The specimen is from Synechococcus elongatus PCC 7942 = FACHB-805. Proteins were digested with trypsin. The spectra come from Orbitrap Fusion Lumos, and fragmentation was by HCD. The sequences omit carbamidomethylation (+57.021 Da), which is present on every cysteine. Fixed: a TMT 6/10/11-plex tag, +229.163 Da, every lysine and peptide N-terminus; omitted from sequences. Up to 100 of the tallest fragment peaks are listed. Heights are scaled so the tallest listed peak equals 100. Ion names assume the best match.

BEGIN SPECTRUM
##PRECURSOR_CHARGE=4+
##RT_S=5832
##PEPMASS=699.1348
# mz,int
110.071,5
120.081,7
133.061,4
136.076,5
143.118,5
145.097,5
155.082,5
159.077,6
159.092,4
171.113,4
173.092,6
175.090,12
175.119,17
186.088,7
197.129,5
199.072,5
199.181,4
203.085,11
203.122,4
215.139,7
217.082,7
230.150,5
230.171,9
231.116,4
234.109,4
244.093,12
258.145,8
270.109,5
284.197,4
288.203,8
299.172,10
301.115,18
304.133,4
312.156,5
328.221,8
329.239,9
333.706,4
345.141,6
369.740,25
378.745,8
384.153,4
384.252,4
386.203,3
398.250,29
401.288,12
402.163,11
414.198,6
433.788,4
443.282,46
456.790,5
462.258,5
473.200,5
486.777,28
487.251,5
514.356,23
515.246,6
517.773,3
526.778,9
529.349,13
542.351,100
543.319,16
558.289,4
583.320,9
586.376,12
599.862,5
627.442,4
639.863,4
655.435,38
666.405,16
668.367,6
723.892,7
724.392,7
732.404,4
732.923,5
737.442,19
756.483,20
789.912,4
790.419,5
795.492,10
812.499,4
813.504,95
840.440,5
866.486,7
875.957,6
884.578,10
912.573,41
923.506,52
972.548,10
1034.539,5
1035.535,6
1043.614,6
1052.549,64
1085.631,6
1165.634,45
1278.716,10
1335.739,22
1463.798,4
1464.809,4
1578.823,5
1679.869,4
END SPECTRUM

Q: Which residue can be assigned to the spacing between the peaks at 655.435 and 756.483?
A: Gap of 101.048 observed, consistent with residue mass 101.048 for threonine (T).

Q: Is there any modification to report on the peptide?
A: None to report.

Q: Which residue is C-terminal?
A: It is arginine (R).

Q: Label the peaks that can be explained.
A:
y1 175.119
y2 288.203
y3 401.288
y4 529.349
y5 666.405
y5^2 333.706
y6 737.442
y7 866.486
y8 923.506
y8^2 462.258
y9 1052.549
y9^2 526.778
y10 1165.634
y10^2 583.320
y11 1278.716
y11^2 639.863
y12 1335.739
y12^2 668.367
y13 1463.798
y13^2 732.404
y14 1578.823
y14^2 789.912
y15 1679.869
y15^2 840.440
y16^2 875.957
b1 329.239
b2 443.282
b3 542.351
b4 655.435
b5 756.483
b6 813.504
b7 912.573
b8 1043.614
y9-H2O 1034.539
y9-H2O^2 517.773
y13-NH3^2 723.892
b6-H2O 795.492
a3 514.356
a4 627.442
a7 884.578
internal-GL-CO 143.118
internal-AT-CO 145.097
internal-AT-H2O 155.082
internal-TG 159.077
internal-GL 171.113
internal-AT 173.092
internal-MA-CO 175.090
internal-QG 186.088
internal-LT-H2O 197.129
internal-TD-H2O 199.072
internal-MA 203.085
internal-VM-CO 203.122
internal-LT 215.139
internal-TD 217.082
internal-VM 231.116
internal-DQ 244.093
internal-TGV 258.145
internal-GLI 284.197
internal-QGL 299.172
internal-DQG 301.115
internal-MAT 304.133
internal-TDQ 345.141
internal-TDQG 402.163
internal-DQGL 414.198
imm(H) 110.071
whole tag 230.171
y13-NH3^2+i 724.392
y14^2+i 790.419
y9-H2O+i 1035.535
y13+i 1464.809

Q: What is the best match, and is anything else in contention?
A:
#1 VNVLTGVMATDQGLIEGEAHQLLR 0.99

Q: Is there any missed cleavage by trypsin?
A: No, none.

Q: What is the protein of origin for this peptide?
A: Photosystem I assembly BtpA (Synpcc7942_2513, Q31K76), residues 125 to 148; number of other genes with the same peptide: 2.

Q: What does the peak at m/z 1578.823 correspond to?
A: m/z 1578.823, ion y14, the last 14 residues (DQGLIEGEAHQLLR), charge 1+.

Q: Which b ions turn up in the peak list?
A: b1, b2, b3, b4, b5, b6, b7 and b8.